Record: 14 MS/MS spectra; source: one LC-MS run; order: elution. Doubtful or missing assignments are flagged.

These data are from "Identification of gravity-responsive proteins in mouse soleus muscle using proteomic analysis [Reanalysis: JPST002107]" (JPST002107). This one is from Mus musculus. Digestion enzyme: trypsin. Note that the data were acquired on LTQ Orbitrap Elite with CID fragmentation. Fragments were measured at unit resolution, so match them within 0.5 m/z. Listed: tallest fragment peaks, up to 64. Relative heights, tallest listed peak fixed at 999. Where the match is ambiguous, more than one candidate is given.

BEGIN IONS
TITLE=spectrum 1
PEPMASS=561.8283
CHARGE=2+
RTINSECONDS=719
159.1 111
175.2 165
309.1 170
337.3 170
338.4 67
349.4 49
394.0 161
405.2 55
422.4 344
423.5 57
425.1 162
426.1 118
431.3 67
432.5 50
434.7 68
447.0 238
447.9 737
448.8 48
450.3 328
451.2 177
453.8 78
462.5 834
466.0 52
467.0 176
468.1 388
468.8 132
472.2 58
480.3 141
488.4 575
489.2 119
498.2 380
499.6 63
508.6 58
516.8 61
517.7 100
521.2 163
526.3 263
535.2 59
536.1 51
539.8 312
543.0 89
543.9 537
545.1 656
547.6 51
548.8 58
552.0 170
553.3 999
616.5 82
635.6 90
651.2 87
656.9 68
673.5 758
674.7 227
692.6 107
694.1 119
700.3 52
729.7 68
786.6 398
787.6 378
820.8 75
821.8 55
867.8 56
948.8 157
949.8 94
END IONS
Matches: {"AGAHLK[+57.0215]GGAKR": "tentative, 50%", "AGAHLKGGAK[+57.0215]R": "doubtful, 20%"}
The site of the modification is ambiguous.
Observed mass: 1121.642 Da
Peak assignments, taking the likeliest candidate: 175.2 = y1, 337.3 = b4, 394.0 = y7^2, 431.3 = y4, 450.3 = b5, 462.5 = y8^2, 488.4 = y5, 489.2 = y5+i, 498.2 = y9^2, 553.3 = precursor-18^2, 635.6 = b6, 673.5 = y6, 674.7 = y6+i, 692.6 = b7, 786.6 = y7

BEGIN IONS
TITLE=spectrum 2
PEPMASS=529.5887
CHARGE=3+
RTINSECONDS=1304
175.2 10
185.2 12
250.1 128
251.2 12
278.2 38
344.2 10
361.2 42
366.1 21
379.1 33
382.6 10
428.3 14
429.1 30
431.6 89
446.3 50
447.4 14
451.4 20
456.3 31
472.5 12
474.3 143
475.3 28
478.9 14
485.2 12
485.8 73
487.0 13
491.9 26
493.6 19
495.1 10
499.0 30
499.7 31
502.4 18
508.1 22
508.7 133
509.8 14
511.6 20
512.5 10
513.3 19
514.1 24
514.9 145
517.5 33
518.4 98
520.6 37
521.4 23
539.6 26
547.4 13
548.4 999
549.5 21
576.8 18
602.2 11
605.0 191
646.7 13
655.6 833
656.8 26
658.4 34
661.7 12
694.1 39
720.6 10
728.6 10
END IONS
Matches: {"[+57.0215]-GYTLPPHC[+57.0215]SRGER": "leaning, 65%"}
Observed mass: 1585.744 Da
Peak assignments: 250.1 = a2, 278.2 = b2, 379.1 = b3, 431.6 = y11-18^3 or y11-17^3, 474.3 = b4-18, 475.3 = b4-18+i, 499.7 = y8^2, 517.5 = y4, 548.4 = y9^2, 605.0 = y10^2 or b10-18^2, 655.6 = y11^2

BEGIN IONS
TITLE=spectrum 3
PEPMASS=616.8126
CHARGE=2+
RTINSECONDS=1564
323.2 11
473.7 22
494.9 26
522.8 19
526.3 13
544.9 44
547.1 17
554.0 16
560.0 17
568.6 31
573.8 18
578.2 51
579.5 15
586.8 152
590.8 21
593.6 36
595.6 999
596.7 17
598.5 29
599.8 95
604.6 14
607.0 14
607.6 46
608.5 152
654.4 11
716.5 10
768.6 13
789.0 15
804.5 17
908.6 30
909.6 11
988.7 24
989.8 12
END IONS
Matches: {"PFGNTHNK[+43.0058]FK": "doubtful, 25%", "PFGNTHNKFK[+43.0058]": "doubtful, 15%"}
The site of the modification is ambiguous.
Observed mass: 1231.611 Da
Peak assignments, taking the likeliest candidate: 494.9 = y8^2, 568.6 = y9^2, 988.7 = y8, 989.8 = y8+i

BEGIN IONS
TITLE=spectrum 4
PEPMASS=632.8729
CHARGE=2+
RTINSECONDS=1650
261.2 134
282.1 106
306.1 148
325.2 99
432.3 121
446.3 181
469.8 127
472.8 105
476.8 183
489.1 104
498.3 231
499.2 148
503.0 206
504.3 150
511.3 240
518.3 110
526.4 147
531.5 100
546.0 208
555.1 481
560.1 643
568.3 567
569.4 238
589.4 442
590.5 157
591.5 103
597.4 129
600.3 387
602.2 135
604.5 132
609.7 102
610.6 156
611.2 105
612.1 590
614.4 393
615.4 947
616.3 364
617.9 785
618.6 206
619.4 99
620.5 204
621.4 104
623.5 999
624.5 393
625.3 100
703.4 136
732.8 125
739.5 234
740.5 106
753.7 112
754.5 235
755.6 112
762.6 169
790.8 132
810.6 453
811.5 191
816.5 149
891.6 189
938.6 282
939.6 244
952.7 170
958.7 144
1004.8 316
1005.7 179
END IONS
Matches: {"GVLK[+57.0215]AVEHINK": "tentative, 60%"}
Observed mass: 1263.731 Da
Peak assignments: 261.2 = y2, 511.3 = y4, 526.4 = b5, 555.1 = y9^2, 560.1 = b10^2, 604.5 = y10^2, 739.5 = y6, 740.5 = y6+i, 754.5 = b7, 755.6 = b7+i, 810.6 = y7, 811.5 = y7+i, 891.6 = b8, 1004.8 = b9, 1005.7 = b9+i

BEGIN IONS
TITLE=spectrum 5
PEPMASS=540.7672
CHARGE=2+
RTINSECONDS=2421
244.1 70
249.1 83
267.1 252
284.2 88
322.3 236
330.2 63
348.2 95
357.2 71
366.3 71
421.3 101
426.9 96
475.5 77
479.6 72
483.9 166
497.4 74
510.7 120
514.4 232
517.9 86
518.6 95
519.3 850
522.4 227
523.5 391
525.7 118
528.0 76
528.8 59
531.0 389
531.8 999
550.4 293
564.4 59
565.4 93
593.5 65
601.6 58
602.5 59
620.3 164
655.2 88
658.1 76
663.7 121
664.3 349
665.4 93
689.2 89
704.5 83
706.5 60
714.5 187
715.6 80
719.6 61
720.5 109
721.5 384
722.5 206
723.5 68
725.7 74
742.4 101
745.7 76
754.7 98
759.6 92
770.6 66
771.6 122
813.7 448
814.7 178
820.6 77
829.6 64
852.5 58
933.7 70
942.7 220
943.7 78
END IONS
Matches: {"GGNMK[+43.0058]EVFR": "fairly confident, 90%"}
Modifications: carbamylation on K5; Error: +1.5 ppm; Intensity explained: 27%; Bond coverage: 6 of 8; Source protein: Creatine kinase M-type (Ckm, P07310); Location: 243-251; Observed mass: 1079.520 Da; Stretches of unproven order: F8-R9
Peak assignments: 322.3 = y2, 421.3 = y3, 426.9 = y6^2, 483.9 = y7^2, 531.8 = precursor-18^2, 550.4 = y4, 704.5 = y5-17, 721.5 = y5, 722.5 = y5+i, 742.4 = b7-17, 852.5 = y6

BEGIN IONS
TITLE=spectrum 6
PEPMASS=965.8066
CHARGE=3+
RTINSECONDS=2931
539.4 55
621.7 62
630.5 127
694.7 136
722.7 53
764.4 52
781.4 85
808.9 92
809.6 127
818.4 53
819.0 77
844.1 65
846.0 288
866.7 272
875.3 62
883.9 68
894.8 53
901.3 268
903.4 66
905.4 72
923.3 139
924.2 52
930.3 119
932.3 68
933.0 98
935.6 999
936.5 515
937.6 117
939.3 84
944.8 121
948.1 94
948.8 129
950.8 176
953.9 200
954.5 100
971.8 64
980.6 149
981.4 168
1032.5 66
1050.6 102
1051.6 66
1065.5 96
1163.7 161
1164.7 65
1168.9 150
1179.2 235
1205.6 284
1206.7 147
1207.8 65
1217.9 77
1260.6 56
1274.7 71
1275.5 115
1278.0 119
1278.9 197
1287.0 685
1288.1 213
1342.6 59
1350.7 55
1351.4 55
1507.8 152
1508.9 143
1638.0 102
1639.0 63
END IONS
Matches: {"HK[+58.0055]TDLNHENLKGGDDLDPNYVLSSR": "doubtful, 35%"}
Observed mass: 2894.398 Da
Peak assignments: 809.6 = b14^2 or y15-18^2, 818.4 = y15^2, 875.3 = y16^2, 932.3 = y17^2, 935.6 = y8, 936.5 = y8+i, 981.4 = b17^2, 1032.5 = y9-18, 1050.6 = y9, 1051.6 = y9+i, 1065.5 = y19^2, 1163.7 = y10, 1164.7 = y10+i, 1217.9 = b21^2, 1278.9 = y11, 1287.0 = y23^2, 1507.8 = y14, 1508.9 = y14+i

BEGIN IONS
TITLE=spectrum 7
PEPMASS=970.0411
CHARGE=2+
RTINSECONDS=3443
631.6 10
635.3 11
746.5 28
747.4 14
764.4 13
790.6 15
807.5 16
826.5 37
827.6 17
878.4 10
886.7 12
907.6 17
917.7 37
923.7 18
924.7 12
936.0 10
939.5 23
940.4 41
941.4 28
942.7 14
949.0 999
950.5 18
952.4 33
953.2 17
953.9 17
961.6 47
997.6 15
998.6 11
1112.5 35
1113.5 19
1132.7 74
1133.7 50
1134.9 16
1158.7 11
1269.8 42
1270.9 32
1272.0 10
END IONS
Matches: {"LANLSK[+43.0058]HPKFEEILTR": "doubtful, 30%", "[+43.0058]-LANLSKHPKFEEILTR": "doubtful, 5%"}
The site of the modification is ambiguous.
Observed mass: 1938.068 Da
Peak assignments, taking the likeliest candidate: 1132.7 = y9, 1133.7 = y9+i, 1269.8 = y10, 1270.9 = y10+i

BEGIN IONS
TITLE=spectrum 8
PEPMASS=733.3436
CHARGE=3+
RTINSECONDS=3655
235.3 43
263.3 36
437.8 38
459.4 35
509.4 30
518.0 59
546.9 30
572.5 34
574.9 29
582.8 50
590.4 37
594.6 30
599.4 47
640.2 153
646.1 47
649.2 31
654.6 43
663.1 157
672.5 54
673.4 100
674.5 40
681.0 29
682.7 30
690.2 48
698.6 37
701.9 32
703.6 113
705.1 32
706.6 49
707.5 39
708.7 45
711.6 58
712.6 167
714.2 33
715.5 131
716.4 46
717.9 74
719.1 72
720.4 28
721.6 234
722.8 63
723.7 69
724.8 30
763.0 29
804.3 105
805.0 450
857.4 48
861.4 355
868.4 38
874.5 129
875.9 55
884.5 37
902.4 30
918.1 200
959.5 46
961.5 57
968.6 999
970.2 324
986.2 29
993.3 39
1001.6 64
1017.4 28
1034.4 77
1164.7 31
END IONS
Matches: {"FVFHNEQVYC[+57.0215]PDC[+57.0215]AK[+43.0058]KL": "tentative, 60%", "FVFHNEQVYC[+57.0215]PDC[+57.0215]AKK[+43.0058]L": "doubtful, 20%"}
The site of the modification is ambiguous.
Observed mass: 2197.009 Da
Peak assignments, taking the likeliest candidate: 518.0 = y8^2, 599.4 = y9^2, 640.2 = y10-18^2 or y10-17^2, 663.1 = b10^2, 711.6 = b11^2, 712.6 = y11^2, 874.5 = y7, 902.4 = b7, 970.2 = b15^2, 1001.6 = b8, 1164.7 = b9

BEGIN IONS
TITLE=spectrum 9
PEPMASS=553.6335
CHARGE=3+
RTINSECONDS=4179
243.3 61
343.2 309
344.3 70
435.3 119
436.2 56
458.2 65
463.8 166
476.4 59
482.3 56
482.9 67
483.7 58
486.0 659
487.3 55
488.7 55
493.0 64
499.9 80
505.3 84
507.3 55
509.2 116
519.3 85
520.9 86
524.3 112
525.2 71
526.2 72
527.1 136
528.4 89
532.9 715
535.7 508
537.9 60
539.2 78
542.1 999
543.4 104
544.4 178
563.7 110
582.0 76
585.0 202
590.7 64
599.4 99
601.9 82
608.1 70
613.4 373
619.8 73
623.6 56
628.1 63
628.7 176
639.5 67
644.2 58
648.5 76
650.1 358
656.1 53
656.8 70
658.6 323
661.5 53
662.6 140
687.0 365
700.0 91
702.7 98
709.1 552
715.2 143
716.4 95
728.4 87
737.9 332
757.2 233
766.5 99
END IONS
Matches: {"ANTFVAELK[+57.0215]GLDPAR": "tentative, 60%", "[+57.0215]-ANTFVAELKGLDPAR": "doubtful, 10%"}
The site of the modification is ambiguous.
Observed mass: 1657.879 Da
Peak assignments, taking the likeliest candidate: 343.2 = y3, 458.2 = y4, 463.8 = y8^2, 505.3 = a5, 528.4 = y9^2, 563.7 = y10^2, 613.4 = y11^2, 687.0 = y12^2, 737.9 = y13^2

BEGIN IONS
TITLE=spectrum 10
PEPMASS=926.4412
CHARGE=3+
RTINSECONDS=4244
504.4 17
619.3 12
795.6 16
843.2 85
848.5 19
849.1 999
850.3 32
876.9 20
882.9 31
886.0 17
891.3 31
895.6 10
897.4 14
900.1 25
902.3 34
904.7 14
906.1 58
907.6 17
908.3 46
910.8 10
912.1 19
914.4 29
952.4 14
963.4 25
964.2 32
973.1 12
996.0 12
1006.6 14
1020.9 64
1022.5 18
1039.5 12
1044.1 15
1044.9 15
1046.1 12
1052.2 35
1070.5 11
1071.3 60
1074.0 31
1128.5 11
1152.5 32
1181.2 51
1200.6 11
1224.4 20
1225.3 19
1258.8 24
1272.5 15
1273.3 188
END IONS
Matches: {"MTPSGYTLDQC[+57.0215]IQTGVDNPGHPFIK as its M+1 isotope": "leaning, 70%", "MTPSGYTLDQC[+57.0215]IQTGVDN[+0.9840]PGHPFIK": "doubtful, 10%"}
Deamidation and a 13C precursor both add about 1 Da.
Observed mass: 2776.302 Da (M+1 peak)
Peak assignments, taking the likeliest candidate: 843.2 = y23-17^3 or y23-18^3, 849.1 = y23^3, 906.1 = y16^2, 963.4 = y17^2, 1152.5 = y20^2, 1224.4 = y22^2

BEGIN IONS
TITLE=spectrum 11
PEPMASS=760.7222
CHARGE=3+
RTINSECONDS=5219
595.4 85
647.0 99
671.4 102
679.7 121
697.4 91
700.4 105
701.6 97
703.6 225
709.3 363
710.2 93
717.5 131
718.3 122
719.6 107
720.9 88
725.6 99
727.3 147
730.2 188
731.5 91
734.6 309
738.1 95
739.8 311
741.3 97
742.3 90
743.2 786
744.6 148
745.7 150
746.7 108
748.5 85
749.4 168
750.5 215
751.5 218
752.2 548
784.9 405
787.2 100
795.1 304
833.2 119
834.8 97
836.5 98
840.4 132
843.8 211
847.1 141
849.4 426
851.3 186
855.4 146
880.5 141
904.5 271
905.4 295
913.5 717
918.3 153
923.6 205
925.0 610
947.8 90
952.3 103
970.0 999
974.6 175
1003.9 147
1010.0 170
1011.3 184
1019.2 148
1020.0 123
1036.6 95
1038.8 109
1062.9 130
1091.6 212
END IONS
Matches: no reliable match
Observed mass: 2279.145 Da

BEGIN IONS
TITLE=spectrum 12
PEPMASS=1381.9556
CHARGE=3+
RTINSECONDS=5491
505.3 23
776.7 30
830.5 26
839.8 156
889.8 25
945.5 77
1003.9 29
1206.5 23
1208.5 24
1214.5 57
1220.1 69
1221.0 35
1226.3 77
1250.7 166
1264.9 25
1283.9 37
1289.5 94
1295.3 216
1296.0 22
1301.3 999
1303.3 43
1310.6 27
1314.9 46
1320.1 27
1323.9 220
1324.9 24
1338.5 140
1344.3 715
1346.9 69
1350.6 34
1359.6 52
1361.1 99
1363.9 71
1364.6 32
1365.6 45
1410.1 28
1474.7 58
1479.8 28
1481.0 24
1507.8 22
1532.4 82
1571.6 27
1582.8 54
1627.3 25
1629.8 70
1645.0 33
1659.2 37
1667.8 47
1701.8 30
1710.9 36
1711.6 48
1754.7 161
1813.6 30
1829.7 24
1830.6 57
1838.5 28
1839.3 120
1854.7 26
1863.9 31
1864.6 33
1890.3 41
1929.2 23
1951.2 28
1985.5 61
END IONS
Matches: {"[+43.0058]-AEPQPASSGLTDETAFSC[+57.0215]C[+57.0215]SDPDPSTKDFLLQQTMLR": "doubtful, 30%"}
Observed mass: 4142.845 Da
Peak assignments: 839.8 = y14^2, 945.5 = y16^2, 1206.5 = y20^2, 1295.3 = y35-18^3 or y35-17^3, 1301.3 = y35^3, 1323.9 = y22^2, 1344.3 = y36^3, 1571.6 = b29^2, 1710.9 = y30^2, 1754.7 = y31^2, 1838.5 = y33^2, 1951.2 = y35^2, 1985.5 = b36^2

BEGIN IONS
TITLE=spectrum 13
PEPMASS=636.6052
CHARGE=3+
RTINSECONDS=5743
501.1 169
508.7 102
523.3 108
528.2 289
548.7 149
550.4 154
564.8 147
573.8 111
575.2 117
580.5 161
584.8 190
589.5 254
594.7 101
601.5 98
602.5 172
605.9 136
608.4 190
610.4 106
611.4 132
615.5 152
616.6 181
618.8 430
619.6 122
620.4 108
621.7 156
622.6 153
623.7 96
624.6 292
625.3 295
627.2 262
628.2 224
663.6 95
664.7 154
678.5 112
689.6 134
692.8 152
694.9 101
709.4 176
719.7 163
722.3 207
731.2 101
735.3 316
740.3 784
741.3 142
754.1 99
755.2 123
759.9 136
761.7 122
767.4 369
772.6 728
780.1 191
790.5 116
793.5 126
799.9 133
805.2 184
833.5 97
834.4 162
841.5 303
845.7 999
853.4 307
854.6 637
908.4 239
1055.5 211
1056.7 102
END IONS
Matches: {"TVMDDFAQFLDTC[+57.0215]C[+57.0215]K[+57.0215]": "tentative, 55%", "TVMDDFAQFLD[+57.0215]TC[+57.0215]C[+57.0215]K": "doubtful, 15%"}
The site of the modification is ambiguous.
Observed mass: 1906.794 Da
Peak assignments, taking the likeliest candidate: 501.1 = y7^2, 528.2 = b9^2, 564.8 = y8^2, 584.8 = b10^2, 625.3 = y4, 709.4 = b6, 740.3 = y5, 741.3 = y5+i, 772.6 = b13^2, 853.4 = y6, 854.6 = y13^2, 908.4 = b8, 1055.5 = b9, 1056.7 = b9+i

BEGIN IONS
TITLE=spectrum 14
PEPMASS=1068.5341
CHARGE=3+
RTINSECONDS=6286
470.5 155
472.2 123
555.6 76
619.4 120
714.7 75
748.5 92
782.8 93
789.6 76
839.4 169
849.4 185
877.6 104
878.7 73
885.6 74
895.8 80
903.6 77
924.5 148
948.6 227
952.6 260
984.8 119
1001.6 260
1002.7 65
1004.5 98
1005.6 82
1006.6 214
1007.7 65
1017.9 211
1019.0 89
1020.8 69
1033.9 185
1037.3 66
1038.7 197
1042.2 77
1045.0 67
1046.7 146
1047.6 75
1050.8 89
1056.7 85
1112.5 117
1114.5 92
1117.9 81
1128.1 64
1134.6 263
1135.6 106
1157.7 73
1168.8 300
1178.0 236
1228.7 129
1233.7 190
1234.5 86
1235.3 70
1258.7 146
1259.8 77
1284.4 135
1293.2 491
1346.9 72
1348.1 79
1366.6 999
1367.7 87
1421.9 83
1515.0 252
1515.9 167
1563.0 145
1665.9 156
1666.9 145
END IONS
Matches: {"LAASEAATAISHQAIQILGGMGYVTEM[+15.9949]PAER as its M+1 isotope": "tentative, 60%", "LAASEAATAISHQ[+0.9840]AIQILGGMGYVTEM[+15.9949]PAER": "doubtful, 15%", "LAASEAATAISHQAIQ[+0.9840]ILGGMGYVTEM[+15.9949]PAER": "doubtful, 10%"}
Source protein: Short-chain specific acyl-CoA dehydrogenase, mitochondrial (Acads, Q07417); Location: 350-380; Observed mass: 3202.580 Da (M+1 peak)
Peak assignments, taking the likeliest candidate: 472.2 = b5 or y4, 619.4 = y5, 748.5 = y6, 782.8 = b16^2, 839.4 = b17^2, 849.4 = y7, 895.8 = b18^2, 948.6 = y8, 952.6 = b20^2, 1046.7 = b22^2, 1128.1 = b23^2, 1168.8 = y10, 1178.0 = b24^2, 1233.7 = b13-18, 1234.5 = b13-18+i, 1366.6 = y26^2 or b27^2, 1421.9 = y27-18^2, 1515.0 = b30^2